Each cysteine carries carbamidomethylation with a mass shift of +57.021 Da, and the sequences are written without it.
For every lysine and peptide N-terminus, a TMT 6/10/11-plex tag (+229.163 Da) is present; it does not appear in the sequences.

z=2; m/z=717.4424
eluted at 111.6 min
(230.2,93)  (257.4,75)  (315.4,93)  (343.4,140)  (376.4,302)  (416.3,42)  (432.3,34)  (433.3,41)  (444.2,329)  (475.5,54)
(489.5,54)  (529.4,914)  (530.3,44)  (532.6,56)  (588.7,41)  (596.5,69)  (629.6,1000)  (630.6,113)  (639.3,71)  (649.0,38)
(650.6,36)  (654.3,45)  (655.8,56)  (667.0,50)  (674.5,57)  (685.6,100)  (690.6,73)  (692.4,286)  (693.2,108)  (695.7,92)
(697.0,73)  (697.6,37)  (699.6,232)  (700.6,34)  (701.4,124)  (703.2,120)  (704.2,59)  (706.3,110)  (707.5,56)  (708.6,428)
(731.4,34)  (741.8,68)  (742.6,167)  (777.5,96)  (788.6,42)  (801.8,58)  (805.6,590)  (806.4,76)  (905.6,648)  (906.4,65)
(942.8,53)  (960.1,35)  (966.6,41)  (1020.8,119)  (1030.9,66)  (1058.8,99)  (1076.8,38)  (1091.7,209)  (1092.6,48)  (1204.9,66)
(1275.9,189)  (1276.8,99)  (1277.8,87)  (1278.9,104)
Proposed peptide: IADYLPGVK [confident]
Molecular formula: C62[13C]8H114N12[15N]2O17
Theoretical neutral mass: 1432.8695 Da
Error: +0.5 ppm
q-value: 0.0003
Protein: Monocarboxylate transporter 10 (Slc16a10, Q3U9N9)
Position in protein: 346-354
Organism: Mus musculus
Measured neutral mass: 1432.870 Da
Order not shown by the fragments: none
Peaks accounted for: 315.4 (a(1) or y(4)^2) | 343.4 (b(1)) | 376.4 (y(1)) | 475.5 (y(2)) | 529.4 (b(3)) | 530.3 (b(3) iso1) | 532.6 (y(3)) | 629.6 (y(4)) | 630.6 (y(4) iso1) | 674.5 (b(4)-H2O) | 692.4 (b(4)) | 693.2 (b(4) iso1) | 708.6 (p-H2O^2) | 742.6 (y(5)) | 777.5 (a(5)) | 788.6 (b(5)-NH3) | 805.6 (b(5)) | 806.4 (b(5) iso1) | 905.6 (y(6)) | 1020.8 (y(7)) | 1058.8 (b(8)) | 1091.7 (y(8)) | 1092.6 (y(8) iso1)

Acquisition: The sample was taken from Mus musculus. Cross-sectional aging study of hearts from genetically diverse Diversity Outbred mice at 6, 12 and 18 months of age, combining transcriptome and TMT proteome data to find age-related changes and genetic loci modulating them. Ten mice of mixed age and sex were labelled per TMT 10-plex batch, and each batch was fractionated. Sample details: strain: Diversity Outbred; material: heart; mixed in run: 10 mice of ages 6, 12 and 18 months, both sexes. Proteins were digested with trypsin. Recorded with CID fragmentation (instrument: Orbitrap Fusion). Low-resolution MS/MS; allow 0.5 m/z on fragment masses.